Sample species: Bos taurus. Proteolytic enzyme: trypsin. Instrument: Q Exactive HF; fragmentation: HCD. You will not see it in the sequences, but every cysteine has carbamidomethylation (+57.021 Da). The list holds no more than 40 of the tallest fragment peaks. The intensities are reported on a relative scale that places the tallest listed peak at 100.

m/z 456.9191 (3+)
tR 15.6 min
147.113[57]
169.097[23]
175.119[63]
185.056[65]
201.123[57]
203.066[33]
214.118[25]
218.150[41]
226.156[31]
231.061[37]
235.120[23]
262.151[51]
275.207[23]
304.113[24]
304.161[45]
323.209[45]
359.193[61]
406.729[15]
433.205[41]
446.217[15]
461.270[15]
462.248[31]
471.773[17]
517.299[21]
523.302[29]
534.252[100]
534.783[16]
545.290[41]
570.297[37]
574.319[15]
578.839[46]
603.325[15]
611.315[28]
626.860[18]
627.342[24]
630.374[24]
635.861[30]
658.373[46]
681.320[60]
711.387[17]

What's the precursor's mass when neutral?
The neutral mass is 1367.735 Da, from (m/z − 1.00728) × 3.

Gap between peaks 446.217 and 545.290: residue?
The observed gap, 99.073, agrees with the residue mass of valine (V), 99.068.

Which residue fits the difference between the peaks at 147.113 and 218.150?
The observed gap, 71.037, agrees with the residue mass of alanine (A), 71.037.

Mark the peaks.
* 147.113 = y1
* 201.123 = y2-NH3
* 658.373 = b6
* 218.150 = y2
* 545.290 = b5
* 462.248 = b8^2
* 630.374 = a6
* 574.319 = y5
* 446.217 = b4

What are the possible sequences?
1) RTGMVIHQVEAK (0.99)

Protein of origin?
Spindlin 1 (SPIN1, A0A3Q1LH29), residues 239 to 250.

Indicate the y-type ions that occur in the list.
y1, y2 and y5.

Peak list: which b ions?
b4, b5, b6 and b8.